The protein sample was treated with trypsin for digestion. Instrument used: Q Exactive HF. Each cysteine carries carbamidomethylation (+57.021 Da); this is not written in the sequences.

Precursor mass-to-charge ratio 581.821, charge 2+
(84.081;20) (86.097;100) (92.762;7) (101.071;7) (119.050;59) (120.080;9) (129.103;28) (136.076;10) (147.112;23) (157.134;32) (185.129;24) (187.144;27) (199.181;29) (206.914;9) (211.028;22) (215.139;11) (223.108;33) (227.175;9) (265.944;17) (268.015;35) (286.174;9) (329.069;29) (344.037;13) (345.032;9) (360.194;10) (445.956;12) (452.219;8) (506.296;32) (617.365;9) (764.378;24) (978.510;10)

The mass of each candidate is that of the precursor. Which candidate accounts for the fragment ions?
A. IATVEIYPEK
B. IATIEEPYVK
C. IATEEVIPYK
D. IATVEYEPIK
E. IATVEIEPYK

Final answer: B, IATIEEPYVK. Count of matched b and y ions: 4 for A, 6 for B, 4 for C, 4 for D and 4 for E.

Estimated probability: 99%
Fragment matches: 84.081 = Imm-K-NH3; 86.097 = Imm-L/I; 129.103 = y1-H2O; 136.076 = Imm-Y; 147.112 = y1; 157.134 = a2; 185.129 = b2; 286.174 = b3; 506.296 = y4; 764.378 = y6; 978.510 = y8